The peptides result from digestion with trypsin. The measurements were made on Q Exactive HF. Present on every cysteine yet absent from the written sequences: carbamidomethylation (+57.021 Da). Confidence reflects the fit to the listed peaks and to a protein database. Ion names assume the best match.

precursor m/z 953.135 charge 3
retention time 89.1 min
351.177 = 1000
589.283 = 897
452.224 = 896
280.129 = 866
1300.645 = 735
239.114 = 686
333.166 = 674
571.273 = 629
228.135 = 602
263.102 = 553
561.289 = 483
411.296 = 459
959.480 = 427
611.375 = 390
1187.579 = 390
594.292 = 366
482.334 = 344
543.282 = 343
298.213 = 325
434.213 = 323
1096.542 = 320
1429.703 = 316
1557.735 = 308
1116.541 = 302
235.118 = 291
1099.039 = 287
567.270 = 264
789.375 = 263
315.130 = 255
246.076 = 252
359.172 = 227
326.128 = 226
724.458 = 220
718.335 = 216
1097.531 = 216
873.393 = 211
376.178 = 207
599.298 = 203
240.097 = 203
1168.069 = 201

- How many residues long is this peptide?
  The peptide has 26 residues.

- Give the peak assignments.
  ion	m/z
y2+	280.129
y6+	718.335
y7+	789.375
y9+	959.480
y10+	1096.542
b3+	351.177
b4+	452.224
b5+	589.283
b10+	1116.541
b11+	1187.579
b11++	594.292
b21++	1099.039
y2-NH3+	263.102
b3-H2O+	333.166
b4-H2O+	434.213
b5-H2O+	571.273
a5+	561.289
IN internal	228.135
HP internal	235.118
HT internal	239.114
QEG internal	315.130
GHM internal	326.128
MIN internal	359.172
PTLSEA internal	599.298

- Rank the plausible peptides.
  NVHTHPTLSEALQEGFHGLAGHMINF
Confidence in the match: very high, 99%

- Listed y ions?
  y2, y6, y7, y9 and y10.

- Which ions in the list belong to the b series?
  b3, b4, b5, b10, b11 and b21.

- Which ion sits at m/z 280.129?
  Identity of m/z 280.129: y2+ - the last 2 residues (NF), charge 1+.

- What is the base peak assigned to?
  The ion observed at m/z 351.177 is b3+. It represents the first 3 residues (NVH), charge 1+.